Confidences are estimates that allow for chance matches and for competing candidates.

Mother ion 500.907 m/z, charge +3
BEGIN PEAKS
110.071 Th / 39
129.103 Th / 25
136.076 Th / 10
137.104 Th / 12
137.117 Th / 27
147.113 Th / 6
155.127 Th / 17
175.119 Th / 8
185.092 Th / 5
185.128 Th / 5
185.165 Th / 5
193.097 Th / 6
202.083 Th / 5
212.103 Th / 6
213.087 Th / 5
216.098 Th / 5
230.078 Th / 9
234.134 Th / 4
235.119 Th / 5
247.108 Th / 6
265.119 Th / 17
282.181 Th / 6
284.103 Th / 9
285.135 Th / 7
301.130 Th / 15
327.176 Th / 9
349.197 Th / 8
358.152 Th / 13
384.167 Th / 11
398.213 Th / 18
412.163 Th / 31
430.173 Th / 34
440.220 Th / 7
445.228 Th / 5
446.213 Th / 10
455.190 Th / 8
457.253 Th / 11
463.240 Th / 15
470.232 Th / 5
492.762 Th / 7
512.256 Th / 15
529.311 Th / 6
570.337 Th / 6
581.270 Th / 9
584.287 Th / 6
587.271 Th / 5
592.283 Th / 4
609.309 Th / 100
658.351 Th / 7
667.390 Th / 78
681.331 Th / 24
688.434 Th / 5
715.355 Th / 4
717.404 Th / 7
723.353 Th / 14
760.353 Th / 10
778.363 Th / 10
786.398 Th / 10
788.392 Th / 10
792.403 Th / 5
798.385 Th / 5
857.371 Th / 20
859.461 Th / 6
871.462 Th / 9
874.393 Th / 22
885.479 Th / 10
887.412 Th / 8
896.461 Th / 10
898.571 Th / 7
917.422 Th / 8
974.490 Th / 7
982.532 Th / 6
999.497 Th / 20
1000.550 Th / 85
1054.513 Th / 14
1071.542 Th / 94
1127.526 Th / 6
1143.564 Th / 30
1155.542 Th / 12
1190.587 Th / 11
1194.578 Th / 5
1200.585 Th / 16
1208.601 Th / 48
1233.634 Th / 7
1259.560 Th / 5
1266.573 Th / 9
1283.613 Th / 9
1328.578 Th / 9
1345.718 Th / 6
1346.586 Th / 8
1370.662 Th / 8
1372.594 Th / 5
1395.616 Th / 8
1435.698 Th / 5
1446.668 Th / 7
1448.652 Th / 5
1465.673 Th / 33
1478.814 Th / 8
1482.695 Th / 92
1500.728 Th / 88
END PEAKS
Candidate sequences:
#1 EYHPDK(+8)NPNAGDK(+8), probability 99%
Mods: a heavy SILAC label on K6 and a heavy SILAC label on K13
Formula: C51[13C]12H93N15[15N]4O23
Theoretical neutral mass: 1499.6976 Da
Backbone bonds with an ion: 10 of 12
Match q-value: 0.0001
From protein: DnaJ homolog subfamily A member 2 (DNAJA2, O60884)
Residues: 34-46
Stretches of unproven order: E1-Y2, G11-D12
Fragment annotation:
m/z 110.071: Imm-H
m/z 136.076: Imm-Y
m/z 137.117: y1-H2O
m/z 155.127: y1
m/z 265.119: a2
m/z 327.176: y3
m/z 349.197: internal PDK(+8)
m/z 398.213: y4
m/z 412.163: b3-H2O
m/z 430.173: b3
m/z 455.190: internal PNAGD
m/z 463.240: internal PDK(+8)N
m/z 512.256: y5
m/z 592.283: y6-NH3
m/z 609.309: y6
m/z 723.353: y7
m/z 760.353: b6-H2O
m/z 778.363: b6
m/z 859.461: y8
m/z 874.393: b7-H2O
m/z 974.490: y9
m/z 1054.513: y10-NH3
m/z 1071.542: y10
m/z 1190.587: y11-H2O
m/z 1208.601: y11
m/z 1328.578: b12-H2O
m/z 1346.586: b12
m/z 1500.728: precursor

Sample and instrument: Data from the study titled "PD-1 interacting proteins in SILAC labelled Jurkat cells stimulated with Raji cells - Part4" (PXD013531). Material from Homo sapiens was analysed. The study identifies proteins that interact with PD-1 in Jurkat T cells expressing Twin-Strep-tagged PD-1 after contact with SILAC heavy-labelled Raji B cells, expressing or lacking PD-L1, that present the superantigen SEE. Cells were analysed before stimulation and after 2 min of stimulation, in three independent replicates. Sample details: strain: Jurkat T cells with heavy-labelled Raji B cells; material: PD-1-OST affinity-purified complexes from cell lysate; extract: Strep-Tactin affinity purification. Protease: trypsin. The peptides were measured on Orbitrap Fusion Lumos. These are deconvoluted peaks, so an ion of higher charge, the precursor included, can appear at its 1+ m/z.